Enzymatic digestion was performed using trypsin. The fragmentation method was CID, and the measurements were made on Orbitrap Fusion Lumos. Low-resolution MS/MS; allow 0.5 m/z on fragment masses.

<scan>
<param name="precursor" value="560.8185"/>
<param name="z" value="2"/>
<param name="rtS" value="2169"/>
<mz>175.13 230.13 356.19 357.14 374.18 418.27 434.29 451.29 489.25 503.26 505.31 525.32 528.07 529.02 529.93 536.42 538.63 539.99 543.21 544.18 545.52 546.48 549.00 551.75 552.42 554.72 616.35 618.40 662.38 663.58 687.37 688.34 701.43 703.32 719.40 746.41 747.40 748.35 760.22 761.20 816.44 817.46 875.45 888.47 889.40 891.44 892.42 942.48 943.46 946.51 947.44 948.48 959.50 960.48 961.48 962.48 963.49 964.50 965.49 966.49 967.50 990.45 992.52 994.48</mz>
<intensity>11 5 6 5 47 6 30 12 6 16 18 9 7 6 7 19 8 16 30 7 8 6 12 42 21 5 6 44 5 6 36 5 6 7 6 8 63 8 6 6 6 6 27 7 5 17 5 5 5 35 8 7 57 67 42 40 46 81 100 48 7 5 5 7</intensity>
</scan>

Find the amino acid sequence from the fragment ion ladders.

Precursor (2+) at m/z 560.8185: neutral mass 1119.622 Da.

y ions: C-terminus first, starting mass water plus a proton (19.018):
y1 175.13: +156.11 = R
y3 374.18: +199.05 = maybe A + Q; order not shown
y4 503.26: +129.08 = E
y5 616.35: +113.09 = L/I
y6 687.37: +71.02 = A
Step from the final y ion to the whole peptide (MH+): 433.26 = E with the terminal +304.21

For the b series, read from the N-terminus and start from a proton (1.007):
b1 434.29: +433.28 = E with the terminal +304.21
b2 505.31: +71.02 = A
b3 618.40: +113.09 = L/I
b4 747.40: +129.00 = E
b5 875.45: +128.05 = Q
b6 946.51: +71.06 = A
Last b -> MH+ - H2O (whole peptide): 156.11 = R

[+304.2071]-EALEQAR, calculated mass 1119.621 Da, is the peptide that was matched. These steps cannot tell L from I.

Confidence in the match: secure, 99%
Peak annotations: 175.13 -> y(1) | 356.19 -> y(3)-H2O | 374.18 -> y(3) | 434.29 -> b(1) | 503.26 -> y(4) | 505.31 -> b(2) | 551.75 -> precursor-H2O^2+ | 616.35 -> y(5) | 618.40 -> b(3) | 687.37 -> y(6) | 688.34 -> y(6) isotope | 719.40 -> a(4) | 747.40 -> b(4) | 748.35 -> b(4) isotope | 875.45 -> b(5) | 946.51 -> b(6) | 947.44 -> b(6) isotope